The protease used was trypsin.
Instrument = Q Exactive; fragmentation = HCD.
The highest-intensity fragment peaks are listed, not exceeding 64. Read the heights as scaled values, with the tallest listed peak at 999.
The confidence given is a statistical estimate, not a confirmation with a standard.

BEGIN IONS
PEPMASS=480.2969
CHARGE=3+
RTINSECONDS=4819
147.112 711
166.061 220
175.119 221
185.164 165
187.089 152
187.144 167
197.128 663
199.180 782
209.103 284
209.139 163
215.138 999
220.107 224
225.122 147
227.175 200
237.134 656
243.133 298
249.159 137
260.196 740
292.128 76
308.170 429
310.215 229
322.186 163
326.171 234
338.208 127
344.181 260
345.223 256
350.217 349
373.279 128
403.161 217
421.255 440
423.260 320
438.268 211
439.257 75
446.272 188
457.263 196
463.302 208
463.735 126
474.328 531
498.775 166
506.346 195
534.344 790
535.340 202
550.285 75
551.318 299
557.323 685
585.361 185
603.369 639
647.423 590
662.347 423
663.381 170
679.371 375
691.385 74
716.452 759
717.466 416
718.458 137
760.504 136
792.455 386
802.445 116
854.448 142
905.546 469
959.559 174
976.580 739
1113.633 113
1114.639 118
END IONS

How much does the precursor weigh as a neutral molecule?
It is 1437.869 Da, since (m/z − 1.00728) × 3 gives that value.

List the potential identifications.
IIVHALLQQYLK
Probability correct: 0.99

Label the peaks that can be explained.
{"147.112": "y1", "199.180": "a2", "209.103": "internal HA", "209.139": "internal VH-CO", "227.175": "b2", "237.134": "internal VH", "260.196": "y2", "292.128": "internal QY", "308.170": "internal VHA", "322.186": "internal HAL", "350.217": "internal IVH", "421.255": "internal IVHA", "423.260": "y3", "463.302": "b4", "551.318": "y4", "557.323": "y9 2+", "647.423": "b6", "662.347": "y5-NH3", "679.371": "y5", "760.504": "b7", "792.455": "y6", "905.546": "y7", "959.559": "y8-NH3", "976.580": "y8", "1113.633": "y9", "1114.639": "y9 13C"}

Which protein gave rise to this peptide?
ATP-dependent DNA helicase Q1 (Recql, Q6AYJ1), residues 545 to 556 (shared; other genes: 1).

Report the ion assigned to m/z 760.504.
The signal at m/z 760.504 corresponds to b7, namely the first 7 residues (IIVHALL), charge 1+.